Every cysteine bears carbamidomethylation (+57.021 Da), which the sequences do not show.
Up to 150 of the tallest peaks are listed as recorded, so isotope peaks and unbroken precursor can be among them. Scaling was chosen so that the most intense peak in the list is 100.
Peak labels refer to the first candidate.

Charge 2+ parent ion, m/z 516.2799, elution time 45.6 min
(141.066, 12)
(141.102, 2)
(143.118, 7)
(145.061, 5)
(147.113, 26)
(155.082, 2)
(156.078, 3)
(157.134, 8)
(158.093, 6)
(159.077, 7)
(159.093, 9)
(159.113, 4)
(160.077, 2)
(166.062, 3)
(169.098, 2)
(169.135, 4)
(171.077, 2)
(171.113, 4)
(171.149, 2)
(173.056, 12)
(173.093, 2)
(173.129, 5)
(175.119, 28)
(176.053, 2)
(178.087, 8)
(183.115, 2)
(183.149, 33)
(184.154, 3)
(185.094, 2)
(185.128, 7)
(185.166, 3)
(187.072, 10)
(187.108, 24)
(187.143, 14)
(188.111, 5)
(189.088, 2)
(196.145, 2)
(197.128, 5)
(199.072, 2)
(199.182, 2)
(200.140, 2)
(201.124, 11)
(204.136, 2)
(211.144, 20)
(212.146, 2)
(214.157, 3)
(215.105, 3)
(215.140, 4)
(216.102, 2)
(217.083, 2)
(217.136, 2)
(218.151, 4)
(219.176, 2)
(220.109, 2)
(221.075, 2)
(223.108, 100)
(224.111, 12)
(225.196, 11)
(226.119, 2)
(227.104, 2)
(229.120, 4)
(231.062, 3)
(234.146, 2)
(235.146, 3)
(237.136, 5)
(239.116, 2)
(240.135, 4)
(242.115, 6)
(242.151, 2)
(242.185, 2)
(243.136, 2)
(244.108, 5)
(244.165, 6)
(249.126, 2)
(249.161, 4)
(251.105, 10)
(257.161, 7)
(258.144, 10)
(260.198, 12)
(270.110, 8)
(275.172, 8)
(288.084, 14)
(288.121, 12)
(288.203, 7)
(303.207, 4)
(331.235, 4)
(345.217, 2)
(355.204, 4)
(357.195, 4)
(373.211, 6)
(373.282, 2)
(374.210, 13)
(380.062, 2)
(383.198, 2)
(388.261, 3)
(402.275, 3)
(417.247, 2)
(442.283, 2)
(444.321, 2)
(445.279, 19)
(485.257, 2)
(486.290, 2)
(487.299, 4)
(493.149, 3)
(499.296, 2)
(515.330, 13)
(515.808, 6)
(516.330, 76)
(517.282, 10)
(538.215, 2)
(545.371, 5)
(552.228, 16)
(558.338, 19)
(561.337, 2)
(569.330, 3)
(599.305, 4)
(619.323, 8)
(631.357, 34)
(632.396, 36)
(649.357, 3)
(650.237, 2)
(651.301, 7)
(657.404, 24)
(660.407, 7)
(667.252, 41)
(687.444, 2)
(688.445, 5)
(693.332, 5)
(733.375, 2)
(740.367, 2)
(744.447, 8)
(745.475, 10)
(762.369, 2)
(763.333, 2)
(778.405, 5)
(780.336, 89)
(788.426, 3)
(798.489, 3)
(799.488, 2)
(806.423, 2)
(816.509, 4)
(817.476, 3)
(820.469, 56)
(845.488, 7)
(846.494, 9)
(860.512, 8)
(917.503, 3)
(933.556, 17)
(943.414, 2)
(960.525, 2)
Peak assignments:
y1 +K	147.113
y2 +Q	275.172
y3 +I	388.261
y4 +G	445.279
y5 +W	631.357
y6 +L	744.447
y7 +T	845.488
y8 +D	960.525
b2 +AD	187.072
b3 +T	288.121
y2-H2O	257.161
y2-NH3	258.144
b3-H2O	270.110
b4-H2O	383.198
a2	159.077
immonium W	159.093
Peptide call: ADTLWGIQK
Chance of being right: 99%
Modifications: none; Error: +0.5 ppm; Intensity explained: 14%; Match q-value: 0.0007; Protein's organism: Homo sapiens; Termini: one end was not made by the enzyme

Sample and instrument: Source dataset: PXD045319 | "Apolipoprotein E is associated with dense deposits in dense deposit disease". organism=Homo sapiens. Conditions of this sample: material: laser-microdissected glomeruli (FFPE kidney biopsy); clinical group: dense deposit disease. The digest was prepared with trypsin.